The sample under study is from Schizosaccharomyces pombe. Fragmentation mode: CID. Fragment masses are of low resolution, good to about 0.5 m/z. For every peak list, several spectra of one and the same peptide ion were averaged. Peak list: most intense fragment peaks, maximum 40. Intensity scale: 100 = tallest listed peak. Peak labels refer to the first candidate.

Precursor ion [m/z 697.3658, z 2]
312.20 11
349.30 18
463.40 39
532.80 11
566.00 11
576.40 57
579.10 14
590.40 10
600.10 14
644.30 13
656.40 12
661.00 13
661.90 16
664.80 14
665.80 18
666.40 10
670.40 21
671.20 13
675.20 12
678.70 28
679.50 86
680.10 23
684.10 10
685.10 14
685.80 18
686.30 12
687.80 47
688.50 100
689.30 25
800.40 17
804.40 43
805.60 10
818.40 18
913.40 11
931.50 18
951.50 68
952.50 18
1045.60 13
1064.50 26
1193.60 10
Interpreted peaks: {"349.30": "y3 +TTK", "463.40": "y4 +N", "576.40": "y5 +L", "804.40": "y7 +DI", "951.50": "y8 +M[Oxidation]", "1064.50": "y9 +I", "532.80": "y9^2+", "1193.60": "y10 +E", "590.40": "b5", "818.40": "b7 +DI", "931.50": "b8 +L", "1045.60": "b9 +N", "312.20": "b3-H2O", "800.40": "b7-H2O", "913.40": "b8-H2O", "688.50": "p-H2O^2+", "805.60": "y7 isotope", "952.50": "y8 isotope"}
Proposed peptide: LSEIM[Oxidation]DILNTTK
Probability correct: 99%
Could also be: -
Monoisotopic mass: 1392.7170 Da | Share of listed intensity explained: 53% | Protein: Nucleoporin alm1 (alm1, Q9UTK5) | Position in protein: 1462-1473